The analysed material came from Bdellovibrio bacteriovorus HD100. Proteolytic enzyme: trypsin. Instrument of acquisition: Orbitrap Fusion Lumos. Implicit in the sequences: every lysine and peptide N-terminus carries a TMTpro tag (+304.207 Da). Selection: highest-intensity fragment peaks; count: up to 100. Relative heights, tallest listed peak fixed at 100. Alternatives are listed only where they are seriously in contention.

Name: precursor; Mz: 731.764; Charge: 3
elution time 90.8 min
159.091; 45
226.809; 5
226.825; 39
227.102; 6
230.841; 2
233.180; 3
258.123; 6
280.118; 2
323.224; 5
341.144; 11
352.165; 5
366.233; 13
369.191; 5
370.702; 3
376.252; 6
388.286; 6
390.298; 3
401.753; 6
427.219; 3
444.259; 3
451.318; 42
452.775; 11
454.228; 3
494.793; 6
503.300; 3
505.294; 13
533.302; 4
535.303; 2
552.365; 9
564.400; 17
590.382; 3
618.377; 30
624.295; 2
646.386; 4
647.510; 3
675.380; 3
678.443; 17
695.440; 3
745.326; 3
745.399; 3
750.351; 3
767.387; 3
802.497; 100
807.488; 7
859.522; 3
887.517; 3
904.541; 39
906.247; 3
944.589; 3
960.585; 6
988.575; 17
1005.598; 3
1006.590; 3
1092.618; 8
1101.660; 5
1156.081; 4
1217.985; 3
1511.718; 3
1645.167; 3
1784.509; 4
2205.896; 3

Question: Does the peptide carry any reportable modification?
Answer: No modifications to list.

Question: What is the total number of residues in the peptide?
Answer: 14 residues in total.

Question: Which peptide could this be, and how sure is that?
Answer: AELLAWISTPENIK
Posterior probability: 99%

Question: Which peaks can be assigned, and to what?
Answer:
- 159.091: Imm-W
- 227.102: int PE
- 258.123: int AW
- 341.144: int PEN
- 376.252: b1
- 444.259: y5-17^2
- 451.318: y1
- 452.775: y5^2
- 454.228: int PENI
- 503.300: y6^2
- 505.294: b2
- 564.400: y2
- 590.382: a3
- 618.377: b3
- 678.443: y3
- 802.497: b5
- 807.488: y4
- 887.517: y5-17
- 904.541: y5
- 960.585: a6
- 988.575: b6
- 1005.598: y6
- 1092.618: y7
- 1101.660: b7

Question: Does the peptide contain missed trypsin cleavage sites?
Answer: Missed sites: 0.

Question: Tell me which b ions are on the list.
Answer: b1, b2, b3, b5, b6 and b7.